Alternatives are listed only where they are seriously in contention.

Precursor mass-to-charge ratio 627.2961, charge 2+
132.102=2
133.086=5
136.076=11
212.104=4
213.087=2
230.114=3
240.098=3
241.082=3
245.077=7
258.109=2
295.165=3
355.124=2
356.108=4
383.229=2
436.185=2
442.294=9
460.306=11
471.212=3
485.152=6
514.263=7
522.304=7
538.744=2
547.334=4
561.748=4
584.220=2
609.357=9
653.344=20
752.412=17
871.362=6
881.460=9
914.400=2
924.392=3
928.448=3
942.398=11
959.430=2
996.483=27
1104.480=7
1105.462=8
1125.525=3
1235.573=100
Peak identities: 132.102 [y1], 136.076 [imm. Y], 230.114 [a2], 240.098 [b2-18], 241.082 [b2-17], 245.077 [int(ED)], 258.109 [b2], 295.165 [y2], 355.124 [b3-18], 356.108 [b3-17], 436.185 [b7-17^2], 471.212 [b8-18^2], 485.152 [b4-17], 522.304 [y4], 561.748 [b9^2], 584.220 [b5-17], 653.344 [y5], 752.412 [y6], 871.362 [b7-17], 881.460 [y7], 942.398 [b8-17], 959.430 [b8], 996.483 [y8], 1104.480 [b9-18], 1105.462 [b9-17], 1125.525 [y9]
Assignment: QEDEVMRAYL
Certainty: confident
Runners-up: none found
Mods: none
Calculated mass: 1252.5758 Da
Precursor mass error: +1.5 ppm
Bonds covered: 8 of 9
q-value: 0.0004
Protein's organism: Homo sapiens
Neutral mass: 1252.578 Da
Order taken from the database: R7-A8

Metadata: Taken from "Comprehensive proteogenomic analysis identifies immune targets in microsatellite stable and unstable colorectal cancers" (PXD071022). The material is from Homo sapiens. The sample: material: primary tumor tissue (colon); clinical group: colorectal adenocarcinoma; extract: HLA class I peptides (W6/32 immunoprecipitation). Undigested sample; no protease applied. The instrument used was Orbitrap Ascend.